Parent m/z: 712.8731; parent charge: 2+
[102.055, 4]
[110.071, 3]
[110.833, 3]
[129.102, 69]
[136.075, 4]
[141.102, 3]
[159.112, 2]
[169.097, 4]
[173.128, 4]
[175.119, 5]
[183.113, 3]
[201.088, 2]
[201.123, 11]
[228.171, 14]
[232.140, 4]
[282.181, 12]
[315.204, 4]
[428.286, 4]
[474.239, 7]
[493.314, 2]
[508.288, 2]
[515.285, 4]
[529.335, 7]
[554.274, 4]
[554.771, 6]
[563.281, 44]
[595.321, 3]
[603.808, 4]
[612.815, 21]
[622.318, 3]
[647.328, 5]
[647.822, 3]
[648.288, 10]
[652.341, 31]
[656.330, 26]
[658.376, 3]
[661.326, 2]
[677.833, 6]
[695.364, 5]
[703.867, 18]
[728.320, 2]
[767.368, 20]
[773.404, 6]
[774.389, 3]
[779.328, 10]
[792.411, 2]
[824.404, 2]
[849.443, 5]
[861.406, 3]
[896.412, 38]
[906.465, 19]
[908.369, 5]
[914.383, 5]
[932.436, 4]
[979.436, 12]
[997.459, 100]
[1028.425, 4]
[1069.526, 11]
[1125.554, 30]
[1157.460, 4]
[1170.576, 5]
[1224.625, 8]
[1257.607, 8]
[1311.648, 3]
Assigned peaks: y1 +R 175.119, y2 +G 232.140, y4 +YL 508.288, y5 +S 595.321, y6 +G 652.341, y7 +D 767.368, y8 +E 896.412, y9 +T 997.459, y10 +K 1125.554, y10²⁺ 563.281, y11 +V 1224.625, y11²⁺ 612.815, y12 +S 1311.648, y12²⁺ 656.330, b2 +IS 201.123, b4 +VK 428.286, b5 +T 529.335, b6 +E 658.376, b7 +D 773.404, y10-H2O²⁺ 554.274, y10-NH3²⁺ 554.771, y11-H2O²⁺ 603.808, y12-H2O²⁺ 647.328, y12-NH3²⁺ 647.822, b2-H2O 183.113, b3-H2O 282.181, a2 173.128, precursor-H2O²⁺ 703.867, VK internal 228.171, SVK internal 315.204, E immonium 102.055, Y immonium 136.075
First choice: ISVKTEDGSYLGR
Confidence: 99%
Theoretical neutral mass: 1423.7307 Da; Precursor error: +0.7 ppm; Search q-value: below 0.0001; From protein: Elongation factor P (efp, B2UQH2); Taxon: Akkermansia muciniphila
Looks chimeric with: APSTYGGGLSVSSSR, charge 2, m/z 713.36; its peaks: b2 169.097, y6 622.318, y9 849.443, y10 906.465, y11 1069.526, y12 1170.576, y13 1257.607

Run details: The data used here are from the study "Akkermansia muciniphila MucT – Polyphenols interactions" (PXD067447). Species of origin: Akkermansia muciniphila ATCC BAA-835. Recorded for this sample: strain: MucT (ATCC BAA-835); material: cells; medium: basal medium; treatment: vehicle control; time: 12 h. Protease: trypsin. Setup: Orbitrap Exploris 480, HCD.